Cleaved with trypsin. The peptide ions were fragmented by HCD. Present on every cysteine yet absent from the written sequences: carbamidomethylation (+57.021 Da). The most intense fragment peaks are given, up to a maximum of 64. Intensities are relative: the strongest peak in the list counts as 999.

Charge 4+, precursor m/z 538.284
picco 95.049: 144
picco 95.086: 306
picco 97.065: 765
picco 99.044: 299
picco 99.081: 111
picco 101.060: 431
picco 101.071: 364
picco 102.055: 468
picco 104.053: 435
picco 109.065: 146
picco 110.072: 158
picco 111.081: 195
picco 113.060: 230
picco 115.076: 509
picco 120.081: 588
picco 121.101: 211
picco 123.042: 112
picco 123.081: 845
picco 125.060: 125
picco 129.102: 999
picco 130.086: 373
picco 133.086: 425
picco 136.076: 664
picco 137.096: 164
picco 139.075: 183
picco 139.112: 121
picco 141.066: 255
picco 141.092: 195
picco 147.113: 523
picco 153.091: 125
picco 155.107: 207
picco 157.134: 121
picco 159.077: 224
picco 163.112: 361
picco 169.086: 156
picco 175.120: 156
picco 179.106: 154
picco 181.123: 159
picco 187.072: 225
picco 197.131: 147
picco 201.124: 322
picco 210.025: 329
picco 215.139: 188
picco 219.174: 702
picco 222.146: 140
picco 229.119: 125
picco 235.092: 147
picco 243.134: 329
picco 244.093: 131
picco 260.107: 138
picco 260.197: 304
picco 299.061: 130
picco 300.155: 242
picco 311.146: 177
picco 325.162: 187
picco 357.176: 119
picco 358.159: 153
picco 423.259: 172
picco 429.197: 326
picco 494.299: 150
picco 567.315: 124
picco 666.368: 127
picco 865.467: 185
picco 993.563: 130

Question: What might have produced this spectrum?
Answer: ADLEMQIENLKEELAYLK
P(correct): 0.99

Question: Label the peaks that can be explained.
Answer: [(101.07, "imm(Q)"), (102.06, "imm(E)"), (104.05, "imm(M)"), (129.10, "y1-H2O"), (130.09, "y1-NH3"), (136.08, "imm(Y)"), (147.11, "y1"), (159.08, "a2"), (187.07, "b2"), (260.20, "y2"), (300.16, "b3"), (357.18, "int(IEN)"), (358.16, "int(DLE)"), (423.26, "y3"), (429.20, "b4"), (494.30, "y4"), (666.37, "y11-H2O 2+"), (865.47, "y7"), (993.56, "y8")]

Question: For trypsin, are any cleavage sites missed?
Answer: The enzyme failed to cut after K11, giving a count of 1.